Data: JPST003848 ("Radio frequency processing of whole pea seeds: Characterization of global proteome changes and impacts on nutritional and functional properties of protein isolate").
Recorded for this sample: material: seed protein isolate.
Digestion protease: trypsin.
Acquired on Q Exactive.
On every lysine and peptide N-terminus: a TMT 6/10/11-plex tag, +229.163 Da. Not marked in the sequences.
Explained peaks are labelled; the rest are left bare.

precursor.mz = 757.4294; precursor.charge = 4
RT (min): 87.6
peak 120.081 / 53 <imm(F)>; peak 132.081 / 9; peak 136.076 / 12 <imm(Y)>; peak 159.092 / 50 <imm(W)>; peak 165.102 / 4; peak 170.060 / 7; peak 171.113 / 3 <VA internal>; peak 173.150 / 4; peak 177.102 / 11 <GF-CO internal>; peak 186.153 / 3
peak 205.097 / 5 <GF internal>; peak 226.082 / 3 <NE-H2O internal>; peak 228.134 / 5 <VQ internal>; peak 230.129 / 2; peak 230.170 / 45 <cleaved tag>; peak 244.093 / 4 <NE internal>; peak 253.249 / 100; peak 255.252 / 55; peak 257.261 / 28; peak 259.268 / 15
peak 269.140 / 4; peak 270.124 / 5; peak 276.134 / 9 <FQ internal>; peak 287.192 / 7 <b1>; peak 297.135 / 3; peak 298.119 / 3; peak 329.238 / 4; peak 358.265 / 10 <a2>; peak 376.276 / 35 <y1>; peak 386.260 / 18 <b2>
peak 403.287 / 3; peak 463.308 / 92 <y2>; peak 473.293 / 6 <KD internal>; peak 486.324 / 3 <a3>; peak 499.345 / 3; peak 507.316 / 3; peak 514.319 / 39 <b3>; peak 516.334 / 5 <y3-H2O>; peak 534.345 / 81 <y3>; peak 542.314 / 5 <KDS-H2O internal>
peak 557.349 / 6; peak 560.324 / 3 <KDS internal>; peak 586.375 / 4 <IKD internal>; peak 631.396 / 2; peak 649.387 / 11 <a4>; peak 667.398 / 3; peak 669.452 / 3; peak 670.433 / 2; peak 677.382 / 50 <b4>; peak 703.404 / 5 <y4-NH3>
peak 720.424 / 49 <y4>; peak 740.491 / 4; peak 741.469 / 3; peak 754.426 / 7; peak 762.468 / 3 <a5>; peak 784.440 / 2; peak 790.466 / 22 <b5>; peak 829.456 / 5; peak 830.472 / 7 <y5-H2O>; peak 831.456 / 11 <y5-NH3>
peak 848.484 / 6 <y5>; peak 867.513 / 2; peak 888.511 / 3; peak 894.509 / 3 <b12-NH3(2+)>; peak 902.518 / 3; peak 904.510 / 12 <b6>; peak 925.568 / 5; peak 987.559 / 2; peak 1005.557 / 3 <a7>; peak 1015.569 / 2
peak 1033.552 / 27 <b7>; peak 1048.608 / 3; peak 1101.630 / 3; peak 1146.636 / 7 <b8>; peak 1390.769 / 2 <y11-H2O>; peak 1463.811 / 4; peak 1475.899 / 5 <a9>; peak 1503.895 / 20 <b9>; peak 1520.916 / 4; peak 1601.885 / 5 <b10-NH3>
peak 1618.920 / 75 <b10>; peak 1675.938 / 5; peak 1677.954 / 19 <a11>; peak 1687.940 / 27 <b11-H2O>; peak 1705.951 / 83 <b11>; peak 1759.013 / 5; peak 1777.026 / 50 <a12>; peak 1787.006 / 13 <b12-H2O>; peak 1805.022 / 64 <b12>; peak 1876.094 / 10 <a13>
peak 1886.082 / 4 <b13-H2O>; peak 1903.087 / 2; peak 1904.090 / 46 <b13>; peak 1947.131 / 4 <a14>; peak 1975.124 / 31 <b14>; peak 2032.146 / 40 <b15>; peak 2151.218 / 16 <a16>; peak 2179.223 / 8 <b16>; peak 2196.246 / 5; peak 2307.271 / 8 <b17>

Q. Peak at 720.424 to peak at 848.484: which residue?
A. It works out to 128.060, which fits glutamine (Q) (residue mass 128.059).

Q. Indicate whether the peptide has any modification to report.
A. Modifications to report: none.

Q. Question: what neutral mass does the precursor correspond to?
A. 3025.688 Da, calculated as (m/z − 1.00728) × 4.

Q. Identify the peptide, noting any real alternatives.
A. GVQYLNEIKDSVVAGFQWASK, confident
Further peaks fit a co-eluting peptide: VAVLGAAGGIGQPLSMLMK (3+, m/z 757.79): 499.35: b3, 507.32: y2, 669.45: b5, 740.49: b6, 925.57: b9, 1048.61: y7